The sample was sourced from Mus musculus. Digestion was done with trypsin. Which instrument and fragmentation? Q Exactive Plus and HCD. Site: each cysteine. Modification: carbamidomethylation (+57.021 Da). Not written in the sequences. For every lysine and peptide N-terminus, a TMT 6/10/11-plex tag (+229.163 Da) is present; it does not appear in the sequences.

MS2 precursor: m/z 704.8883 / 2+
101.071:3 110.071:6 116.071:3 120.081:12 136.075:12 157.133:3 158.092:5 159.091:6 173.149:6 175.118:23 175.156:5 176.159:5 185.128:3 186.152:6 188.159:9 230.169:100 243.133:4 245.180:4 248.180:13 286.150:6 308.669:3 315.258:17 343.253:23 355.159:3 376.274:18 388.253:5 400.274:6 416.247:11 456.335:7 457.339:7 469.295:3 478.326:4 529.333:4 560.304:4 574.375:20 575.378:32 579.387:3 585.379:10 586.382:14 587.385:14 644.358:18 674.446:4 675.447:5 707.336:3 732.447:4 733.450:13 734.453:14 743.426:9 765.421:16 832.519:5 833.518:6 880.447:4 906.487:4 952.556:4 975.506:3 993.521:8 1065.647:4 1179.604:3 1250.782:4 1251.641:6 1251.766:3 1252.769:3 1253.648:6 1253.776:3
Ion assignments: 101.071 is Imm-Q, 136.075 is Imm-Y, 158.092 is y1-NH3, 159.091 is Imm-W, 175.118 is y1, 230.169 is whole tag, 286.150 is y2-NH3, 388.253 is a1, 416.247 is b1, 529.333 is b2, 644.358 is b3, 743.426 is b4, 765.421 is y6, 880.447 is y7, 906.487 is b5, 975.506 is b6-H2O, 993.521 is b6
Sequence: WIDVYSLQR
Posterior probability: 0.99
Competing matches: none in contention
Precursor mass error: -6.6 ppm
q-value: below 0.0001
Taxon: Mus musculus
Stretches of unproven order: L7-Q8